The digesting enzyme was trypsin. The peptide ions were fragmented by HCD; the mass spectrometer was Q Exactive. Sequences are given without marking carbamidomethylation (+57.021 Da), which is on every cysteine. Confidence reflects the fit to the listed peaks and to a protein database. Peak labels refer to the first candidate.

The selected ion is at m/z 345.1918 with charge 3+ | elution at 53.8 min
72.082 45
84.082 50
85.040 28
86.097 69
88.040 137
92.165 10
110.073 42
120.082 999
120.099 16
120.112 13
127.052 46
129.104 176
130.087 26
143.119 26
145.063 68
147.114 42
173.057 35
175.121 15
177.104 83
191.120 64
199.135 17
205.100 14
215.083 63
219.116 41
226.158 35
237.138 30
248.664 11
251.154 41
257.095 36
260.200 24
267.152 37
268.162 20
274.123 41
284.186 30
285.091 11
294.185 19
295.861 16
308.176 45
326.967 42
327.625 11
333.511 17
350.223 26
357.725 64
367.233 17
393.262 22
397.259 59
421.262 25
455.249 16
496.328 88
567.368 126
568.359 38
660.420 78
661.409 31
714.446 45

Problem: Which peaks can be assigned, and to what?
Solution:
ion	m/z
y1	147.114
y2	260.200
y3	397.259
y3^2	199.135
y4	496.328
y4^2	248.664
y5	567.368
y5^2	284.186
y6	714.446
y6^2	357.725
b2	173.057
y1-H2O	129.104
y1-NH3	130.087
a1	88.040
a2	145.063
internal GF-CO	177.104
internal FA-CO	191.120
internal GF	205.100
internal FA	219.116
internal VH	237.138
internal HL	251.154
internal AVH	308.176
internal VHL	350.223
internal AVHL	421.262
immonium V	72.082
immonium K-NH3	84.082
immonium L/I	86.097
immonium H	110.073
immonium F	120.082

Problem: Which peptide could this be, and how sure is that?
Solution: DGFFAVHLK, near certain

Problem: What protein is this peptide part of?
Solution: Unconventional myosin-Ib (MYO1B, O43795), residues 1044 to 1052.

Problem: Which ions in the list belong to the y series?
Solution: y1, y2, y3, y4, y5 and y6.